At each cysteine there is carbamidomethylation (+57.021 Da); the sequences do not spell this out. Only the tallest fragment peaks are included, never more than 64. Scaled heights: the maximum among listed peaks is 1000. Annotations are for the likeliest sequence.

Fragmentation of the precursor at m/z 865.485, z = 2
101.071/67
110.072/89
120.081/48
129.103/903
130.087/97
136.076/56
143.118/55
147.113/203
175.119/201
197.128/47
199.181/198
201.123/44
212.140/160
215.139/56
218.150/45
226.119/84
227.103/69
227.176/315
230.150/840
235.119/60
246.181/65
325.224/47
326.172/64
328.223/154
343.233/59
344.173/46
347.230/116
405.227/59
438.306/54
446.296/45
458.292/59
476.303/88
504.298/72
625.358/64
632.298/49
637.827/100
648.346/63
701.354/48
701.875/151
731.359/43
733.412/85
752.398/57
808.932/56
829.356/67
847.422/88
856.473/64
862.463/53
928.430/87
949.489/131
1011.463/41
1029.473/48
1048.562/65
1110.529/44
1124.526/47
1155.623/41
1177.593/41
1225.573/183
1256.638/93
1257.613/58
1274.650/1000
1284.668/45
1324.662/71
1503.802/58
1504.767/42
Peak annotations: y1 +K (147.113); y2 +V (246.181); y3 +T (347.230); y4 +V (446.296); y7 +GTE (733.412); y9 +SE (949.489); y10 +V (1048.562); y11 +E (1177.593); y12 +P (1274.650); y12++ (637.827); y13++ +K (701.875); y14 +T (1503.802); y14++ (752.398); y15++ +L (808.932); b2 +IL (227.176); b3 +T (328.223); b11 (1155.623); b12 +E (1284.668); y1-H2O (129.103); y1-NH3 (130.087); y12-H2O (1256.638); y12-NH3 (1257.613); b4-H2O (438.306); a2 (199.181); p-H2O++ (856.473); int LT-H2O (197.128); int VT (201.123); int TK-H2O (212.140); int LT (215.139); int PE (227.103); int TK (230.150); int LTK-H2O (325.224); int PEV (326.172); int LTK (343.233)
Assignment: ILTKPEVSEGTEVTVK
How sure: 99%
PTMs: none; Elemental formula: C76H132N18O27; Intensity explained: 73%; Cleavages seen: 13 of 15; Source protein: Intercellular adhesion molecule 1 (ICAM1, P05362); Measured neutral mass: 1728.955 Da; Order not shown by the fragments: S8-E9, G10-T11

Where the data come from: Biological source: Homo sapiens. Conditions of this sample: material: liver tissue; method: LC-MS/MS, Q Exactive HF. The fragments were produced by HCD.